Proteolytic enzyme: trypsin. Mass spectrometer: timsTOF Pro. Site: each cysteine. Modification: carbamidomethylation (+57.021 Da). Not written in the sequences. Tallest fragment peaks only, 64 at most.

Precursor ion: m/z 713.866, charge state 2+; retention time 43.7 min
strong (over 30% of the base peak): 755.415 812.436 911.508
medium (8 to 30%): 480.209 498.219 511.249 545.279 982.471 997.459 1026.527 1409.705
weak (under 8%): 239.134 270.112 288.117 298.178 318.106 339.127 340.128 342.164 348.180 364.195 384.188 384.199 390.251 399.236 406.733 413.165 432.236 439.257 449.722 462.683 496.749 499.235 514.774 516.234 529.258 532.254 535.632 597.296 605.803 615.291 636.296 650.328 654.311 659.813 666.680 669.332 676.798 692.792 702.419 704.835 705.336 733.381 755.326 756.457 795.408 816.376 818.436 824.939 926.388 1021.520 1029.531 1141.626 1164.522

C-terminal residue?
Arginine [R].

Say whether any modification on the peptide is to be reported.
No modifications to list.

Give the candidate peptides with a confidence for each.
* EGTLDVGPLNQQR: 0.99

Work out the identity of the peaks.
270.112: b3-H2O
288.117: b3
498.219: b5-H2O
516.234: b5
545.279: y4
597.296: b6-H2O
615.291: b6
654.311: b7-H2O
755.415: y6
795.408: y7-NH3
812.436: y7
911.508: y8
1026.527: y9

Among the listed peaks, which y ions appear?
y4, y6, y7, y8 and y9.